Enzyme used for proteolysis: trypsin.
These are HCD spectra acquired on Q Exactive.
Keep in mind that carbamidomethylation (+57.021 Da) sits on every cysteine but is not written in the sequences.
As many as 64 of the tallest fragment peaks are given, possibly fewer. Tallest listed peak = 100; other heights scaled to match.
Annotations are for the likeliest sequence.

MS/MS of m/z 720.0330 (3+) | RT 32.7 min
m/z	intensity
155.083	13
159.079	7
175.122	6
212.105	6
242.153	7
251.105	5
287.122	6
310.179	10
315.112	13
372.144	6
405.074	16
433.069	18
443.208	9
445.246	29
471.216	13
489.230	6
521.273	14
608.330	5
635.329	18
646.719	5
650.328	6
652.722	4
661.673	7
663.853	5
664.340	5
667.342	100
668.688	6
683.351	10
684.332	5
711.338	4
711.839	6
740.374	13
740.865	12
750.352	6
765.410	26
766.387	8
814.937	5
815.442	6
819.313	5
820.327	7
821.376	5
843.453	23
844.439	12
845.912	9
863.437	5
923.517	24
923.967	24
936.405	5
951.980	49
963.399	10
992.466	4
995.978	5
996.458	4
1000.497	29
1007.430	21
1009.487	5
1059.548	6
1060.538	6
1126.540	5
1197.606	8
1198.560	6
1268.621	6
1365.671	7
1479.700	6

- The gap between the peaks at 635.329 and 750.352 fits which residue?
  Difference 115.023, in line with aspartate (D) (residue mass 115.027).

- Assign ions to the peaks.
  y2 (310.179) | y4 (521.273) | y5 (635.329) | y6 (750.352) | y7 (863.437) | y9 (1059.548) | y10^2 (608.330) | y12^2 (765.410) | y13^2 (814.937) | y14^2 (843.453) | y16^2 (951.980) | y17^2 (1000.497) | y17^3 (667.342) | b2 (159.079) | y11-NH3^2 (663.853) | y13^2 iso1 (815.442)

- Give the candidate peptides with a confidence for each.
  {"SAPGCGVWQRPVIDNPNYK": "99%"}